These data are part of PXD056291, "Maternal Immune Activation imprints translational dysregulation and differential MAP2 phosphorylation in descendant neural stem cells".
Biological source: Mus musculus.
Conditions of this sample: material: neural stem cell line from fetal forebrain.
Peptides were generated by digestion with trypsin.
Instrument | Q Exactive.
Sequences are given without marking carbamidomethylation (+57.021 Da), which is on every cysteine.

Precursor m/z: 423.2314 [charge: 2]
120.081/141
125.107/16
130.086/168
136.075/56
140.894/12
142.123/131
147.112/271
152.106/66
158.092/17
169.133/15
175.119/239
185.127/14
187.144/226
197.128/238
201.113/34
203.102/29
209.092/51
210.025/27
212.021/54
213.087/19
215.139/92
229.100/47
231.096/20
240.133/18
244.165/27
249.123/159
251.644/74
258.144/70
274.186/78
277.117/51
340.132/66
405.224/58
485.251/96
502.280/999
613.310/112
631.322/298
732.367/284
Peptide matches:
1. LTEPMVR: confident, 99%
PTMs: none
Calculated mass: 844.4477 Da
Error: +0.7 ppm
Matched intensity: 67%
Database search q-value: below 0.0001
Observed mass: 844.448 Da
Order not fixed by the main ion series: none
Annotation: y4 (502.280), y5 (631.322), y6 (732.367), y1 (175.119), b2-H2O (197.128), a2 (187.144), y5-H2O (613.310), y4-NH3 (485.251), b2 (215.139), y2 (274.186), y4++ (251.644), y3 (405.224), internal-PM (229.100), internal-TE-CO (203.102), internal-TE (231.096), internal-TE-H2O (213.087), y1-NH3 (158.092)